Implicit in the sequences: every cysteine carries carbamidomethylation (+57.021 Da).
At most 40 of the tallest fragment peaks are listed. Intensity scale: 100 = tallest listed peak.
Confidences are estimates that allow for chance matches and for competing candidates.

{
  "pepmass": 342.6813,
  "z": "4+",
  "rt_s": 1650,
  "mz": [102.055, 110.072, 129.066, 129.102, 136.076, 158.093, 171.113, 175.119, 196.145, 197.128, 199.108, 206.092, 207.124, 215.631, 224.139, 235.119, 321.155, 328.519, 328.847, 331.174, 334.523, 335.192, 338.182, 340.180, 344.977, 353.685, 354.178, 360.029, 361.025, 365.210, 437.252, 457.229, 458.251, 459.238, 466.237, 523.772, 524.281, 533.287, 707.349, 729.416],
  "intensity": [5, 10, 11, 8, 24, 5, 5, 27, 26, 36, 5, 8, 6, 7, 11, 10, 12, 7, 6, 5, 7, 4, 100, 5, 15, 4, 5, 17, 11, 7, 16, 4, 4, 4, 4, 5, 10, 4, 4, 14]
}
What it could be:
1) [Gln->pyro-Glu]-QIPHKQESVYR: very strong
Calculated monoisotopic mass: 1366.6993 Da | Intensity explained: 59% | Backbone bonds with an ion: 6 of 10 | Protein: Uncharacterized protein (PBR_0995, D8DXE7) | Protein positions: 11-21 | Organism: Segatella baroniae | Observed mass: 1366.696 Da
Peak annotations: 175.12 = y1, 338.18 = y2, 437.25 = y3, 524.28 = y4, 523.77 = y8^2+, 459.24 = b4, 466.24 = b8^2+, 158.09 = y1-NH3, 321.16 = y2-NH3, 457.23 = b8-H2O^2+, 197.13 = a2, 207.12 = PH-CO internal, 235.12 = PH internal, 707.35 = PHKQES internal, 102.06 = immonium E, 110.07 = immonium H, 136.08 = immonium Y

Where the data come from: Source species: Segatella baroniae B14. Peptides were produced with trypsin as the protease. Instrument: Q Exactive HF, HCD.